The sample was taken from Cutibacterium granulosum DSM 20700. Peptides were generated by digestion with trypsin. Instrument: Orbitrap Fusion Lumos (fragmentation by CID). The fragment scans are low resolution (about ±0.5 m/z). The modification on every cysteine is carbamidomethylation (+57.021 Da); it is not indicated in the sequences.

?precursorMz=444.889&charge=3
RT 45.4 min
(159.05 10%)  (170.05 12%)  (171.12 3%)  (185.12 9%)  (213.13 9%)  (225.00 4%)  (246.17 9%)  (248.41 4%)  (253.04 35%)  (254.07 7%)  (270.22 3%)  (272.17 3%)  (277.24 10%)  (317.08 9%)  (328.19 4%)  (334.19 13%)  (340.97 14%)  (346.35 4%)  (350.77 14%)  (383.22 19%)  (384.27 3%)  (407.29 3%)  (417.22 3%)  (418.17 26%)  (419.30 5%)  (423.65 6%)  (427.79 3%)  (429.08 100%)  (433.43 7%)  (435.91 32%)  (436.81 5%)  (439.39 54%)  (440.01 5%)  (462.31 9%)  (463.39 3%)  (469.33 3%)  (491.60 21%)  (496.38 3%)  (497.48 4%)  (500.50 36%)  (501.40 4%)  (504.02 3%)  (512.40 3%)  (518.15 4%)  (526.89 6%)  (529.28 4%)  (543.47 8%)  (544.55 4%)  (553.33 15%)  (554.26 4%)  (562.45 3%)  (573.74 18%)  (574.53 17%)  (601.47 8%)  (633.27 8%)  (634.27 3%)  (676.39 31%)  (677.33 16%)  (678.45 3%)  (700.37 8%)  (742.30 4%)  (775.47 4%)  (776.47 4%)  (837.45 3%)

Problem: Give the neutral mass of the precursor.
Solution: 1331.645 Da, where the mass equals 3 times (m/z − 1.00728).

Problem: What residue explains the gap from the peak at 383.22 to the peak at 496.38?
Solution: That is a gap of 113.16, so it matches leucine or isoleucine (L/I) (residue mass 113.08).

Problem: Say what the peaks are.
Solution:
m/z 246.17: y(2)
m/z 383.22: y(3)
m/z 496.38: y(4)
m/z 553.33: y(5)
m/z 277.24: y(5)++
m/z 185.12: y(5)+++
m/z 700.37: y(6)
m/z 350.77: y(6)++
m/z 407.29: y(7)++
m/z 435.91: y(8)++
m/z 500.50: y(9)++
m/z 573.74: y(10)++
m/z 633.27: b(5)
m/z 837.45: b(7)
m/z 317.08: b(5)++ or b(2)-NH3
m/z 334.19: b(2) or y(9)+++
m/z 159.05: immonium W
m/z 384.27: y(3) isotope
m/z 554.26: y(5) isotope
m/z 634.27: b(5) isotope

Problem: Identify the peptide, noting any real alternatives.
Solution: WM[Oxidation]EGIFGLHAR
Confidence: high, 99%
Other possibilities: none in contention

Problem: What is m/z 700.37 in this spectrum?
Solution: m/z 700.37 is due to y(6), that is, the last 6 residues (FGLHAR), charge 1+.

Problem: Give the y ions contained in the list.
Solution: y2, y3, y4, y5, y6, y7, y8, y9 and y10.

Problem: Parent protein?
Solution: Xaa-Pro aminopeptidase (H641_07512, U1GC03), residues 270 to 280 (other genes whose proteins hold it: 1).

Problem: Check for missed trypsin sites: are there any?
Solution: The peptide contains none.